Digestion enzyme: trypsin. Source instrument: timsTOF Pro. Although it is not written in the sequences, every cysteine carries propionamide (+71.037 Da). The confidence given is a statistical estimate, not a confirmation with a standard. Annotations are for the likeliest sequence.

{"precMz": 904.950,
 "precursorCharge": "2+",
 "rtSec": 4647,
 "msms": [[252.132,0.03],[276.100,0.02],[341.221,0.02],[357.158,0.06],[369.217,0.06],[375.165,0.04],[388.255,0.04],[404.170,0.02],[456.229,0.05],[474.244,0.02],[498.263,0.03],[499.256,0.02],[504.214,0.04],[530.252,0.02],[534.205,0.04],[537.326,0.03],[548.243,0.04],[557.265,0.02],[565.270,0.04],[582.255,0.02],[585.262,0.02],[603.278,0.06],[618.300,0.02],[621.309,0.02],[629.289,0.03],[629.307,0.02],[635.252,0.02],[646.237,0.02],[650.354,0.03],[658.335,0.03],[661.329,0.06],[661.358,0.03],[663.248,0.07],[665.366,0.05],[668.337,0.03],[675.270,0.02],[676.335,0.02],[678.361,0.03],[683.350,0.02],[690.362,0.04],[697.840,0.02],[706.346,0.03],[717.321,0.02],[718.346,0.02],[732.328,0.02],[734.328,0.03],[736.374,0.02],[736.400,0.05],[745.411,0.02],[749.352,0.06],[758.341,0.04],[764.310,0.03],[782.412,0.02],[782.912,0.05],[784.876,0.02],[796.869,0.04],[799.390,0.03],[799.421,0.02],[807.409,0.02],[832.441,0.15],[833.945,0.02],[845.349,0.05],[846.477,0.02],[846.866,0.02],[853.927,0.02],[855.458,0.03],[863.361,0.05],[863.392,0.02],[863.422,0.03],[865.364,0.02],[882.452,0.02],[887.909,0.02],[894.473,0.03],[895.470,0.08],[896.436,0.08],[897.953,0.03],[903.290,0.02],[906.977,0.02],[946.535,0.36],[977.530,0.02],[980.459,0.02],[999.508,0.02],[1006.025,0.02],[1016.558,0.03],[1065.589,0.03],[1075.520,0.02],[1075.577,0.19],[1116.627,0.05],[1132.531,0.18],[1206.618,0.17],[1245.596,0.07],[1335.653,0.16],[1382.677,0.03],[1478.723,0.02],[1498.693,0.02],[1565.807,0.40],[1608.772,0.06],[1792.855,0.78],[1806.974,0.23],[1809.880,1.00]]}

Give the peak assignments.
665.366 [y5], 736.400 [y6], 946.535 [y8], 1075.577 [y9], 1206.618 [y10], 1335.653 [y11], 668.337 [y11 2+], 1608.772 [y13], 375.165 [b3], 474.244 [b4], 603.278 [b5], 734.328 [b6], 863.361 [b7], 832.441 [y7-NH3], 357.158 [b3-H2O], 456.229 [b4-H2O], 585.262 [b5-H2O], 845.349 [b7-H2O], 896.436 [prec-NH3 2+], 504.214 [internal TCVE], 534.205 [internal CVEM]

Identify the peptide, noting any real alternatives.
1. VTCVEMEPLAEYVVR, 99%
Probably co-isolated: QLADHLGFEFFEASAK/2 at m/z 905.45, with 565.270 [b5], 678.361 [b6], 882.452 [b8], 1132.531 [y10], 1382.677 [y12]